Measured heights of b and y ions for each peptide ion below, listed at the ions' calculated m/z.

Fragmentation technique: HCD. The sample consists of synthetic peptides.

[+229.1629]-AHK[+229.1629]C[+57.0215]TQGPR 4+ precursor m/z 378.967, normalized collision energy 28
136.59 60 y2^2+
165.10 30 y3^2+
175.12 859 y1
219.64 999 b2^2+
265.85 200 b3^3+
272.17 190 y2
301.21 370 b1
319.19 280 b4^3+
329.19 729 y3
352.87 50 b5^3+
398.27 979 b3^2+
404.89 50 y8^3+
438.27 160 b2
446.92 40 b8^3+
457.25 400 y4
478.28 160 b4^2+
528.80 80 b5^2+
538.30 140 y7^2+
558.30 310 y5
718.33 150 y6

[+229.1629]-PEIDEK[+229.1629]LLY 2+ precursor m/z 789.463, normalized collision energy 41
182.08 30 y1
327.22 20 b1
456.27 819 b2
569.35 230 b3
585.84 390 b6^2+
642.38 170 b7^2+
684.38 999 b4
698.93 70 b8^2+
765.51 180 y4
813.42 390 b5
894.55 230 y5
1009.58 120 y6
1122.66 60 y7

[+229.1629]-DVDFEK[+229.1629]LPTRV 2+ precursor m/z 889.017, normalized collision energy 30
274.19 30 y2
345.20 400 b1
375.24 10 y3
444.27 120 b2
471.82 110 y6^2+
472.29 240 y4
536.34 20 y7^2+
559.29 759 b3
585.37 100 y5
596.83 70 b6^2+
609.87 819 y8^2+
653.38 150 b7^2+
667.39 200 y9^2+
701.90 20 b8^2+
706.36 60 b4
716.92 999 y10^2+
752.43 60 b9^2+
830.48 330 b10^2+
835.40 200 b5
942.63 200 y6
1071.67 40 y7
1192.66 70 b6
1218.74 330 y8
1305.75 80 b7
1333.77 80 y9
1432.84 120 y10

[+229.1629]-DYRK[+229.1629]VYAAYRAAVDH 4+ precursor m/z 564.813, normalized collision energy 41
156.08 999 y1
271.10 170 y2
332.68 30 b3^2+
345.20 649 b1
370.17 20 y3
441.21 10 y4
475.95 40 b8^3+
512.25 20 y5
530.30 30 b9^3+
582.33 40 b10^3+
606.01 10 b11^3+
629.69 40 b12^3+
638.02 50 y14^3+
642.38 20 b6^2+
662.72 40 b13^3+
664.36 30 b3
677.90 30 b7^2+
701.06 150 b14^3+
713.42 30 b8^2+
794.95 30 b9^2+

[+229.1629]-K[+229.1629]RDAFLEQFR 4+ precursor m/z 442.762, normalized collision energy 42
175.12 999 y1
248.51 104 b2^3+
286.86 874 b3^3+
294.22 104 b1^2+
310.54 187 b4^3+
322.19 354 y2
359.56 229 b5^3+
372.27 42 b2^2+
397.25 146 b6^3+
429.78 312 b3^2+
440.27 125 b7^3+
450.25 562 y3
465.30 187 b4^2+
482.95 21 b8^3+
538.83 312 b5^2+
579.29 645 y4
595.38 83 b6^2+
659.90 104 b7^2+
692.37 229 y5
839.44 83 y6
910.48 104 y7
1025.51 42 y8

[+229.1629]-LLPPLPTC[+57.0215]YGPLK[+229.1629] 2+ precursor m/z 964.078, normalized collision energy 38
343.25 999 b1
376.28 160 y1
456.34 689 b2
553.39 30 b3
582.82 40 y8^2+
586.41 100 y3
643.43 120 y4
736.41 210 y11^2+
763.53 30 b5
806.50 40 y5
966.53 30 y6
1067.58 10 y7
1164.63 130 y8
1277.71 10 y9
1374.77 20 y10
1471.82 40 y11

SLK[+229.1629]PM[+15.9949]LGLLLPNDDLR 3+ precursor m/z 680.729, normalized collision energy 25
288.20 94 y2
365.18 125 y6^2+
401.74 62 b5^2+
421.72 62 y7^2+
458.28 156 b6^2+
486.79 156 b7^2+
543.33 500 b8^2+
558.38 468 b3
599.88 624 b9^2+
656.42 468 b10^2+
729.35 999 y6
741.90 312 y13^2+
842.44 375 y7
955.52 312 y8
1068.60 94 y9
1125.63 187 y10
1198.74 31 b9
1238.71 62 y11
1311.83 62 b10

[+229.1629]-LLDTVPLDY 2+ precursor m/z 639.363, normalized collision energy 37
182.08 120 y1
297.11 120 y2
343.25 120 b1
410.19 30 y3
456.34 90 b2
507.24 170 y4
571.37 619 b3
672.41 999 b4
771.48 599 b5
868.53 40 b6
981.62 30 b7
1096.65 30 b8

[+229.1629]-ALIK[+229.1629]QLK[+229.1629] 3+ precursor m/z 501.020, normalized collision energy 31
301.21 529 b1
376.28 689 y1
414.29 440 b2
442.82 519 b4^2+
487.84 639 y4^2+
489.36 370 y2
506.85 519 b5^2+
527.38 300 b3
544.38 609 y5^2+
563.39 579 b6^2+
600.93 999 y6^2+
617.42 380 y3

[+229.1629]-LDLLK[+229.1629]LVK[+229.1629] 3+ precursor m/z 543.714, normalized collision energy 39
343.25 222 b1
376.28 389 y1
458.28 777 b2
473.35 222 y4^2+
475.34 222 y2
521.36 389 b5^2+
529.89 166 y5^2+
571.37 166 b3
577.90 222 b6^2+
586.43 999 y6^2+
588.43 278 y3
627.43 333 b7^2+
643.94 389 y7^2+
684.45 111 b4

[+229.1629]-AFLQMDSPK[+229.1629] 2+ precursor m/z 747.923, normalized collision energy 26
301.21 270 b1
376.28 150 y1
448.28 270 b2
473.33 350 y2
560.36 999 y3
561.36 509 b3
597.82 20 y8^2+
675.39 170 y4
689.42 260 b4
806.43 200 y5
820.46 120 b5
934.49 220 y6
935.49 939 b6
1022.52 210 b7
1047.57 130 y7
1194.64 160 y8

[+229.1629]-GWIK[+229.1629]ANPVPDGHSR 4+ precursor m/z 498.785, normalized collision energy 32
175.12 20 y1
334.66 60 y6^2+
456.23 140 y4
472.31 290 b4^2+
473.27 20 b2
507.83 230 b5^2+
564.85 999 b6^2+
571.26 30 y5
613.38 30 b7^2+
662.91 40 b8^2+
668.31 539 y6

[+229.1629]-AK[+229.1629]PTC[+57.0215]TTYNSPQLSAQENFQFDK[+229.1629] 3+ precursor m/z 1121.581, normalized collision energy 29
301.21 50 b1
329.74 50 b2^2+
376.28 569 y1
491.30 230 y2
508.80 40 b5^2+
559.33 90 b6^2+
609.85 320 b7^2+
638.37 440 y3
658.47 320 b2
691.38 260 b8^2+
748.40 799 b9^2+
766.43 380 y4
791.92 999 b10^2+
840.45 70 b11^2+
856.57 40 b4
890.96 460 y13^2+
904.47 749 b12^2+
913.50 330 y5
934.47 50 y14^2+
961.02 480 b13^2+
1004.53 290 b14^2+
1016.60 60 b5
1027.54 460 y6
1040.05 120 b15^2+
1104.08 150 b16^2+
1117.64 70 b6
1156.58 500 y7
1168.60 90 b17^2+
1218.69 150 b7
1225.62 70 b18^2+
1284.64 400 y8
1299.16 50 b19^2+
1355.68 420 y9
1381.76 190 b8
1442.71 709 y10
1495.80 380 b9
1555.80 260 y11
1582.83 480 b10
1683.85 50 y12
1780.91 220 y13
1807.94 40 b12
1867.94 60 y14
1921.03 30 b13
1981.98 30 y15

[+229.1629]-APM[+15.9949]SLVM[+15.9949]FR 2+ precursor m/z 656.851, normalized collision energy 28
175.12 111 y1
301.21 999 b1
506.75 111 y8^2+
1012.50 222 y8